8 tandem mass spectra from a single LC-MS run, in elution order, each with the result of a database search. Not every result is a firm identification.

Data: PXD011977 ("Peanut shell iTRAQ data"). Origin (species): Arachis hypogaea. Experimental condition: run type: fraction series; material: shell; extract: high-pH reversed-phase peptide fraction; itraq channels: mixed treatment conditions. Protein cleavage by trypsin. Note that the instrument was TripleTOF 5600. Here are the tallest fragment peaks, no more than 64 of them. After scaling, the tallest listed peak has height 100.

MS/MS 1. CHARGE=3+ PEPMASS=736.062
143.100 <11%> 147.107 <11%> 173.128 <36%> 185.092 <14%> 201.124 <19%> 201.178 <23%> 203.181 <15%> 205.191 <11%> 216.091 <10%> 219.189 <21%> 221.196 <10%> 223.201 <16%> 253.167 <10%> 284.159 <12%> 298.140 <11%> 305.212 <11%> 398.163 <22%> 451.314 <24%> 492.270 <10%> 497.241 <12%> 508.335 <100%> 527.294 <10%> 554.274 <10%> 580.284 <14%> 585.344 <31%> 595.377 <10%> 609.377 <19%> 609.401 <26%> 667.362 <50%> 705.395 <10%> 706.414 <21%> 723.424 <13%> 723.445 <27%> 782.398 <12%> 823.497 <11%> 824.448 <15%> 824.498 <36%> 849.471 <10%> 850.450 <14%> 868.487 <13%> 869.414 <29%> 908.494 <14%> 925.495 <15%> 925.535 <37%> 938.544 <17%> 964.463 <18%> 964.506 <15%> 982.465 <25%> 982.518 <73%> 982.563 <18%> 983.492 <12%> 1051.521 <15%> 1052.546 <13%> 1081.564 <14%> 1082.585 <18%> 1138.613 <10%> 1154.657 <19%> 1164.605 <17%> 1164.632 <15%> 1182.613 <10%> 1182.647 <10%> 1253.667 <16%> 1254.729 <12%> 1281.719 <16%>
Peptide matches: {"ISDIRPGQDVTVTTNTGK[iTRAQ8plex]": "99%"}
Backbone bonds with an ion: 9 of 17; Residues the ladder does not order: I1-S2, D3-R5, P6-V10
Peak annotations: a2 (173.128), b2 (201.124), b3-H2O (298.140), cleaved tag (305.212), y1 (451.314), y2 (508.335), b5 (585.344), y3 (609.377), y4-NH3 (706.414), y4 (723.424), b8-H2O (849.471), b8-NH3 (850.450), y6-NH3 (908.494), y6 (925.535), b10 (1081.564), b11-H2O (1164.605), b11 (1182.613)

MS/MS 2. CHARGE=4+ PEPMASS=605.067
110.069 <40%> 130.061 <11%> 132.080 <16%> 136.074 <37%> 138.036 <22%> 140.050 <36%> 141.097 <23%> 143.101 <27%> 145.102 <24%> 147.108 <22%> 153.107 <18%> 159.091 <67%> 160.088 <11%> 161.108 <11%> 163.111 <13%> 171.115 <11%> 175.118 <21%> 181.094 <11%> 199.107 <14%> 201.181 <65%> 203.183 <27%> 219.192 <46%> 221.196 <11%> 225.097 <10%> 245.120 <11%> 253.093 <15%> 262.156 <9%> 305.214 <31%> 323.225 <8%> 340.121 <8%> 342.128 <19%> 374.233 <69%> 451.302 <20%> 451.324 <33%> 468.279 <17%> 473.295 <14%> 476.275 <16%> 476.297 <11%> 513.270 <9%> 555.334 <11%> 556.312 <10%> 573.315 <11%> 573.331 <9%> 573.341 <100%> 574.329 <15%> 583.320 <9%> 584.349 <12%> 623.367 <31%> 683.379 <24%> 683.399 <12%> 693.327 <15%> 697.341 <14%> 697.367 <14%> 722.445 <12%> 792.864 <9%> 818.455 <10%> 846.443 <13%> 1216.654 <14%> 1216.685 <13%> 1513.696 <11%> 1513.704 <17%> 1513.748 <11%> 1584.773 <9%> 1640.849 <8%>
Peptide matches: {"[iTRAQ8plex]-YNN[Deamidated]SK[iTRAQ8plex]PEDTWPTISR": "40%", "[iTRAQ8plex]-YN[Deamidated]NSK[iTRAQ8plex]PEDTWPTISR": "25%"}
The fragments leave the site open.
Peak annotations (best match): immonium Y (136.074), immonium W (159.091), y1 (175.118), y2-NH3 (245.120), y2 (262.156), cleaved tag (305.214), b1 (468.279), y4 (476.275), y5-H2O (555.334), y5-NH3 (556.312), y5 (573.331), b3 (697.341), b5 (1216.685), b9-H2O (1640.849)

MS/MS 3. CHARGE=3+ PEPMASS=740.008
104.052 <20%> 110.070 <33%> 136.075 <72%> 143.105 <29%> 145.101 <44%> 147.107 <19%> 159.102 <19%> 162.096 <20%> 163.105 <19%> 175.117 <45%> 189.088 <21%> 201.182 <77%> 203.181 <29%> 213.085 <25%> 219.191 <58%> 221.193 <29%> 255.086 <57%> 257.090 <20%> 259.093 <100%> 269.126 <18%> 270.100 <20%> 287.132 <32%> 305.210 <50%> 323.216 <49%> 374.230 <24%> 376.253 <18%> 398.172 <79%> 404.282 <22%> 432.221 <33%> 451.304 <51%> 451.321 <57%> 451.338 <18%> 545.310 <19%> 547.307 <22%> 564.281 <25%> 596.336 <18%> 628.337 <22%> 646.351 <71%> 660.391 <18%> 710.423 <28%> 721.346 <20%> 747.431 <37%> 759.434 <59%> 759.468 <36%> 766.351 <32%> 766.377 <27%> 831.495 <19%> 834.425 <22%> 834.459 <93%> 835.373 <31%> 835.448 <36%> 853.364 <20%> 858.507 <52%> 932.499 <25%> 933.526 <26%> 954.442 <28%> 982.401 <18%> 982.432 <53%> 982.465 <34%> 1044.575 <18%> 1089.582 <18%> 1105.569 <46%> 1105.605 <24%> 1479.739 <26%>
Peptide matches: {"[iTRAQ8plex]-GSDSDSEMN[Deamidated]GVSSLLQMR": "85%"}
Backbone bonds with an ion: 9 of 17; Residues the ladder does not order: G1-D5, S6-E7, N9-G10, L15-M17
Peak annotations: immonium M (104.052), y1 (175.117), y4 (547.307), y5 (660.391), y6 (747.431), b5 (766.351), y7 (834.459), b6-H2O (835.373), y8 (933.526), a7 (954.442), b7 (982.432), y10 (1105.569)

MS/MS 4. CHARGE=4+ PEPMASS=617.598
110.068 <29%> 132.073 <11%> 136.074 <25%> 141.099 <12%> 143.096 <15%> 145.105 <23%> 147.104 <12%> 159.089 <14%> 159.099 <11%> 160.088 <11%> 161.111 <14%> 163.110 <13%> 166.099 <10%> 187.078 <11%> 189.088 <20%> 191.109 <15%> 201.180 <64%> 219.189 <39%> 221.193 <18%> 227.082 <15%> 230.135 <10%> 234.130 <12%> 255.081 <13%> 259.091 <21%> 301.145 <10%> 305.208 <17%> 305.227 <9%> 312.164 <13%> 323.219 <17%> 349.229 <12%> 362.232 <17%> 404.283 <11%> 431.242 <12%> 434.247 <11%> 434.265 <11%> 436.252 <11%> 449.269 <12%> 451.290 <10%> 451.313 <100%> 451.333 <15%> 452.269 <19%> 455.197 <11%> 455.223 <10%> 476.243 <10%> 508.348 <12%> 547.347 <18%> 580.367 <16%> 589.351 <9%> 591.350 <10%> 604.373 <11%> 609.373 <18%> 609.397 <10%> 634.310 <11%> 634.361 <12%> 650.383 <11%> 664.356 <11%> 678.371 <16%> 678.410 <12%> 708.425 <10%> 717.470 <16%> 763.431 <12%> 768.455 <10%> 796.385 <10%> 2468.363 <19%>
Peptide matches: unassigned

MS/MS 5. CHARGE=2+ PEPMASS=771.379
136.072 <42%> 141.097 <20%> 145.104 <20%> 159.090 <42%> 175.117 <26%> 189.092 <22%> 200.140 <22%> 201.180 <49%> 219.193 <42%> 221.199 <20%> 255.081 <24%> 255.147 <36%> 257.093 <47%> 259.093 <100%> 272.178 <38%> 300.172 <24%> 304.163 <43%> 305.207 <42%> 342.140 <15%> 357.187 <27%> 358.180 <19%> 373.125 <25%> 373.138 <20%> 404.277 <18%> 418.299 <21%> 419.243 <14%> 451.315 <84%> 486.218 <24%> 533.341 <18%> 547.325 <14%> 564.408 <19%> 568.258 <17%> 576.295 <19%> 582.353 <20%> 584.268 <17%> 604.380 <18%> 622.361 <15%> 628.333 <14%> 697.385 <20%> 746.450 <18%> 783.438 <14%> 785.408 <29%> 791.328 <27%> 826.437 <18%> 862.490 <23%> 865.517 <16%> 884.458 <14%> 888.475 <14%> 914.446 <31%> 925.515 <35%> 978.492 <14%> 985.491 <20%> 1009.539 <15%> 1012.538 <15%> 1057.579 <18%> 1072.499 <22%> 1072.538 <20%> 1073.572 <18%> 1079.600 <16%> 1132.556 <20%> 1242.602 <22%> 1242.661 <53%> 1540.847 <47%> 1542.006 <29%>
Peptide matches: {"WLGLSAEYGNLYR": "98%"}
Backbone bonds with an ion: 7 of 12; Residues the ladder does not order: W1-L2, Y8-Y12
Peak annotations: immonium Y (136.072), immonium W (159.090), y1 (175.117), a2 (272.178), b2 (300.172), b3 (357.187), b6 (628.333), y6 (785.408), y7 (914.446), y8 (985.491), y9 (1072.499), y11 (1242.602)

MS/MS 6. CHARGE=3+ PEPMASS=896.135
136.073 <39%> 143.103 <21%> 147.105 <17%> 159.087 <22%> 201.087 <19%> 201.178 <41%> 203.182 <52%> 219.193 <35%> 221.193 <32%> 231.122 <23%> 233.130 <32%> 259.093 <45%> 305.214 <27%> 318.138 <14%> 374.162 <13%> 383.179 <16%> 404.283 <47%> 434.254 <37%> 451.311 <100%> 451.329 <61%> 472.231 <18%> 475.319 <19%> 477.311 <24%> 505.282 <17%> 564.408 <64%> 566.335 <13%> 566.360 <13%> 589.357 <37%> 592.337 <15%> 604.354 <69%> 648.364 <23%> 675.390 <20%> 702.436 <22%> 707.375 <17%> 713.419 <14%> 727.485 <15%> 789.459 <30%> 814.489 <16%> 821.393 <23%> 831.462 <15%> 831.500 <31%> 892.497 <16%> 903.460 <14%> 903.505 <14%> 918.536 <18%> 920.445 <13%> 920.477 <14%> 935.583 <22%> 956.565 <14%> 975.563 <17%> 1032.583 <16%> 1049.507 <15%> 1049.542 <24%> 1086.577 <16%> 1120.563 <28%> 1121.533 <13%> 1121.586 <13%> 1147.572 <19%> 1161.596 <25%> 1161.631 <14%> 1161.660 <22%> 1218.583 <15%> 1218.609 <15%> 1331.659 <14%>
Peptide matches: {"[iTRAQ8plex]-EAVANN[Deamidated]NEAIVAELESYLK[iTRAQ8plex]": "35%", "[iTRAQ8plex]-EAVANNN[Deamidated]EAIVAELESYLK[iTRAQ8plex]": "35%", "[iTRAQ8plex]-EAVAN[Deamidated]NNEAIVAELESYLK[iTRAQ8plex]": "25%"}
The fragments leave the site open.
Peak annotations (best match): immonium Y (136.073), b1 (434.254), y1 (451.311), b2 (505.282), y2 (564.408), b3 (604.354), b4 (675.390), y4 (814.489), b8 (1147.572), b9 (1218.583), b10 (1331.659)

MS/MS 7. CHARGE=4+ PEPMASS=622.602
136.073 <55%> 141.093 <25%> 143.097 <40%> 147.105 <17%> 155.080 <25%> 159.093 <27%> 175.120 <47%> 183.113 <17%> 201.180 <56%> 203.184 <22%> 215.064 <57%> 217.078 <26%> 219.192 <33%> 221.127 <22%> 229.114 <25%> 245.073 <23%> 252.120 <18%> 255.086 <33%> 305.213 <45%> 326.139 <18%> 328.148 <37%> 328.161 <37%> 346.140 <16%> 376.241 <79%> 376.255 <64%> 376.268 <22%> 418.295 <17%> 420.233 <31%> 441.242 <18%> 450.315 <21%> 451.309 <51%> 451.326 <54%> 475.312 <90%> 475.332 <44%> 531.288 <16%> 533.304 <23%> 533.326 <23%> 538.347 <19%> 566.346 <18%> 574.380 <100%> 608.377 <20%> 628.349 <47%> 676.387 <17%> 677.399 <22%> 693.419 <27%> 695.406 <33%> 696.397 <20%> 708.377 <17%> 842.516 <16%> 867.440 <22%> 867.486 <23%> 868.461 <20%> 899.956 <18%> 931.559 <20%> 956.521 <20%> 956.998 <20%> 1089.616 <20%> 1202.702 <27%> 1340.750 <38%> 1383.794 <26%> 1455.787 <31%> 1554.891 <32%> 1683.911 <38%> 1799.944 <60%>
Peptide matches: {"[iTRAQ8plex]-AVVIDEVDTFLFRPHLGPR selected as M+2": "99%"}
Backbone bonds with an ion: 9 of 18; Residues the ladder does not order: E6-V7, T9-R13, P14-P18
Peak annotations: y1 (175.120), cleaved tag (305.213), b1 (376.255), b2 (475.312), b3 (574.380), y6 (676.387), y15++ (899.956), y16++ (956.521), y11 (1340.750), y12 (1455.787), y14 (1683.911)

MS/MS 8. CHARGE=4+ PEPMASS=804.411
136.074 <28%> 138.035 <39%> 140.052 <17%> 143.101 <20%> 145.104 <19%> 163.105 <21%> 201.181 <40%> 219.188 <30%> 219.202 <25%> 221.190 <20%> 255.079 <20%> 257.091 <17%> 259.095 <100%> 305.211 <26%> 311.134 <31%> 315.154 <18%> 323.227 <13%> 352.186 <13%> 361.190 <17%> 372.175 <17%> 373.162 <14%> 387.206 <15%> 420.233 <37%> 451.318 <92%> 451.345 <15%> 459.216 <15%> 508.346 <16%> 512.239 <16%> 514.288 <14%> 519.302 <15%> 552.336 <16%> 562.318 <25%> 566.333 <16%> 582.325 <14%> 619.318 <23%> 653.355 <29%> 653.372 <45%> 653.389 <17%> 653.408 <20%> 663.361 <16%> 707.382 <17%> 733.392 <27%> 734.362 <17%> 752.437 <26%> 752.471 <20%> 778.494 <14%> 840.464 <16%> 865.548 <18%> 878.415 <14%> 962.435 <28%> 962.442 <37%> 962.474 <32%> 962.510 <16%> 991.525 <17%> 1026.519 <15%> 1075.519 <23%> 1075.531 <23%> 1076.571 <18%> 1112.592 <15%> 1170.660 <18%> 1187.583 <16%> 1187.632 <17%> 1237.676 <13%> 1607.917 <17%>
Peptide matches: {"[iTRAQ8plex]-DAAGDNNLIGQFGVGFYSAFLVSDK[iTRAQ8plex] selected as M+1": "80%", "[iTRAQ8plex]-DAAGDNNLIGQ[Deamidated]FGVGFYSAFLVSDK[iTRAQ8plex]": "10%"}
A deamidated peptide is hard to tell from a heavier isotope of the unmodified one.
Peak annotations (best match): immonium Y (136.074), cleaved tag (305.211), b1 (420.233), y1 (451.318), b3 (562.318), y2 (566.333), y3 (653.372), b5 (734.362), y4 (752.437), b7 (962.442), b8 (1075.531), y8 (1170.660)